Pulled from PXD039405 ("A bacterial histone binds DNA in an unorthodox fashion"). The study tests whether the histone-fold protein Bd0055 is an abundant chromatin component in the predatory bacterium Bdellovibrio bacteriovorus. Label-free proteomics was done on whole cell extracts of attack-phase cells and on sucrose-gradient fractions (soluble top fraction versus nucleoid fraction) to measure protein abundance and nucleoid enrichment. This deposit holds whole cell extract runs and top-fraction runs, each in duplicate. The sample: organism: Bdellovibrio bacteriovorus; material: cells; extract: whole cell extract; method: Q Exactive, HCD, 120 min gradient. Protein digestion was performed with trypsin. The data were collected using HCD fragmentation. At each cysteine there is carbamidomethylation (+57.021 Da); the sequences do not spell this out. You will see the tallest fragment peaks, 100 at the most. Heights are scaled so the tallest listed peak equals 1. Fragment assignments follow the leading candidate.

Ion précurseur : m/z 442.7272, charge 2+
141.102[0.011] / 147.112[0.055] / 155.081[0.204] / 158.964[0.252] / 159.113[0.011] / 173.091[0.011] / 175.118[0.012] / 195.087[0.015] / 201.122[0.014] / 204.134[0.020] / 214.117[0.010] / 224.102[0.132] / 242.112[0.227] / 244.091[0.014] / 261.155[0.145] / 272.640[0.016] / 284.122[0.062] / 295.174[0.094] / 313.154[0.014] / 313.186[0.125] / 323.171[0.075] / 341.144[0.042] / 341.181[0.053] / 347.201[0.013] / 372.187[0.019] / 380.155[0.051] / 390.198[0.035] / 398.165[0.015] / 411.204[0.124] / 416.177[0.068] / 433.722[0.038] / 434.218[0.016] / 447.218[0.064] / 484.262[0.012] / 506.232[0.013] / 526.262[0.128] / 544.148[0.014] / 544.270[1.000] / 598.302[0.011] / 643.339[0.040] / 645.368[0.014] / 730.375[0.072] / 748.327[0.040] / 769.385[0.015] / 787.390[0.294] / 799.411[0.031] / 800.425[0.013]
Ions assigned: y1 +K = 147.112 | y2 +G = 204.134 | y3 +G = 261.155 | y4 +E = 390.198 | y5 +G = 447.218 | y6 +P = 544.270 | y6^2+ = 272.640 | y7 +V = 643.339 | y8 +S = 730.375 | y9 +G = 787.390 | b2 +PG = 155.081 | b3 +S = 242.112 | b4 +V = 341.181 | y4-H2O = 372.187 | y6-H2O = 526.262 | y9-H2O = 769.385 | b3-H2O = 224.102 | b4-H2O = 323.171 | a3 = 214.117 | a4 = 313.186 | prec-H2O^2+ = 433.722 | prec-NH3^2+ = 434.218 | internal GEG = 244.091 | internal PGE = 284.122 | internal PGEG = 341.144 | internal PGEGG = 398.165
ID: PGSVPGEGGK
ID confidence: near certain
Competing matches: -
PTMs: none
Elemental formula: C37H61N11O14
Calculated mass: 883.4399 Da
Share of listed intensity explained: 78%
Bond coverage: 9 of 9
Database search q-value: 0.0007
Protein: Uncharacterized protein (B9G79_08850, A0A1Z3NDB6)
Residues: 432-441
Observed mass: 883.440 Da
Order taken from the database: none